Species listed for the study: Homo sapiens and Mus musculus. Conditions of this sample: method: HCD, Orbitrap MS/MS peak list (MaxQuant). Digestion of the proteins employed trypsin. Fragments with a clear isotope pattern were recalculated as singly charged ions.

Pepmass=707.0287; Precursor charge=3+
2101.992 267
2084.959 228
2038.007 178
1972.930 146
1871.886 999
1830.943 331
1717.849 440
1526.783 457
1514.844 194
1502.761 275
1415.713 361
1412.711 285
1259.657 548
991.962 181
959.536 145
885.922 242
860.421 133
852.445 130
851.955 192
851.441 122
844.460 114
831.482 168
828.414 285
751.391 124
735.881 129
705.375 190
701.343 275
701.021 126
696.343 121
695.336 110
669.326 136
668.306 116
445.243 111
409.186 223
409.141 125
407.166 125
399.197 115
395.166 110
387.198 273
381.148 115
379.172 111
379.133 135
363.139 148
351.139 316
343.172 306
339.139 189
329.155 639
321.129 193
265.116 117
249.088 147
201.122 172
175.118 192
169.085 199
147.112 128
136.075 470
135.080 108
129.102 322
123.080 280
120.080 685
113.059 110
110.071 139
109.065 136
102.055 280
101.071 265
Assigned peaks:
147.112 → y1
831.482 → y8
959.536 → y9
1514.844 → y15
1972.930 → b19
129.102 → y1-H2O
101.071 → a1
701.021 → parent-H2O+++
701.343 → parent-NH3+++
102.055 → imm E
Putative IDs: {"QAEM(+15.99)EGAVQSIQGELSKLGK": 0.60, "other": 0.40}
Measured neutral mass: 2118.064 Da